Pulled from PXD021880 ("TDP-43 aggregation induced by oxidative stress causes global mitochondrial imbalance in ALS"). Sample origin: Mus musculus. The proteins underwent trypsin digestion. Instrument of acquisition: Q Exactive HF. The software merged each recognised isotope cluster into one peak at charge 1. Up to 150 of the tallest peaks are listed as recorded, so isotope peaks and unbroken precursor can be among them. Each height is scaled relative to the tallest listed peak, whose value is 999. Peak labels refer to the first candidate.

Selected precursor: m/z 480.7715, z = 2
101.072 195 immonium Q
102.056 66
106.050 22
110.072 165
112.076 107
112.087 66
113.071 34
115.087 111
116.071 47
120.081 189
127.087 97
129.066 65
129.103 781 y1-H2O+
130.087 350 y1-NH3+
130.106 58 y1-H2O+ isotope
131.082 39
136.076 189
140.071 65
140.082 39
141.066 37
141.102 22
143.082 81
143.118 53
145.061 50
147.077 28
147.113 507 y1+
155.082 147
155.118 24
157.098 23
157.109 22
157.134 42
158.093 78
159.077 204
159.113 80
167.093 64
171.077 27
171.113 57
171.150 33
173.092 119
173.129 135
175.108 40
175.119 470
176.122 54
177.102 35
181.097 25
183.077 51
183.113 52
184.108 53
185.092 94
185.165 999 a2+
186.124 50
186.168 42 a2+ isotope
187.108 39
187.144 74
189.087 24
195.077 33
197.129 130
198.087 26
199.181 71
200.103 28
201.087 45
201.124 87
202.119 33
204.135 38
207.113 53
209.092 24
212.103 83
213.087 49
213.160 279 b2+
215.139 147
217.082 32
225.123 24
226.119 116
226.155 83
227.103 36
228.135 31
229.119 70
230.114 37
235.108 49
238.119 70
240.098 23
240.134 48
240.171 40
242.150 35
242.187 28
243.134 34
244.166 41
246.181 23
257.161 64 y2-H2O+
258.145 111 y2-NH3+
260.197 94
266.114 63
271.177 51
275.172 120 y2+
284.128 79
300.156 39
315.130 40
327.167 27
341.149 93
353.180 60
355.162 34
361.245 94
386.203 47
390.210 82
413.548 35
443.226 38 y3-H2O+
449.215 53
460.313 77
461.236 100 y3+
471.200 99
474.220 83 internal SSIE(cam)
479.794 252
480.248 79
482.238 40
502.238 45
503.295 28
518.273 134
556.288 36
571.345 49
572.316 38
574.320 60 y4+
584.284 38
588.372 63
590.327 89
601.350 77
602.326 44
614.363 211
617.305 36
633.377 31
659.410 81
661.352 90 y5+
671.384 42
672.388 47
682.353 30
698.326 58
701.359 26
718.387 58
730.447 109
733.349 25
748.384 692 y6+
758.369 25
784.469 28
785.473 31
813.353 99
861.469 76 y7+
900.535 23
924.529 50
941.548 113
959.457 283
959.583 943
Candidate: VLSSIE(cam)QK
How sure: 0.70
Alternatives: VISSIE(cam)QK 0.20
These differ only by I and L, which have the same mass.